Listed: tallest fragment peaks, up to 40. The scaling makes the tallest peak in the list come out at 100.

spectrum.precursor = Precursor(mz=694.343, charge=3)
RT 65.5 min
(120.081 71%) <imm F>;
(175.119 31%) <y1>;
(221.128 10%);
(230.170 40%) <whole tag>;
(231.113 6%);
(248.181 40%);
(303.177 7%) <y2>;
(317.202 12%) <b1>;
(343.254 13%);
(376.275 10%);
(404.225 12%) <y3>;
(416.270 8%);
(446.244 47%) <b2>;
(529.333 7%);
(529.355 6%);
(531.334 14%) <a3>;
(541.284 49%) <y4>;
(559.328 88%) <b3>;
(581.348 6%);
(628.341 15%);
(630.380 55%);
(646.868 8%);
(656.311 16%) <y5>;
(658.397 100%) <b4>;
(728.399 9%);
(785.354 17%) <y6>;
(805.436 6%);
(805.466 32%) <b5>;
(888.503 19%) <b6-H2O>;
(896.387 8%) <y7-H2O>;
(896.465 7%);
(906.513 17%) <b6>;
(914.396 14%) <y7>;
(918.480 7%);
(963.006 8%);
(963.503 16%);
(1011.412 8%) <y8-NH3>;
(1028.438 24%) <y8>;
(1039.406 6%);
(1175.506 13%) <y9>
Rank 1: (tmt)-SEIVFTFNEEDHTQR (99%)
Theoretical neutral mass: 2080.0064 Da; Explained intensity: 72%; Measured neutral mass: 2080.007 Da; Residues whose order the peaks leave open: none

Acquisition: The sample analysed here came from Drosophila melanogaster. Experimental condition: run type: fraction series; strain: w1118; material: thorax (skeletal muscle), male; mixed conditions: age 1 week and 8 weeks; fraction: 12. The enzyme used for digestion was trypsin. MS instrument: Orbitrap Fusion | fragmentation: HCD.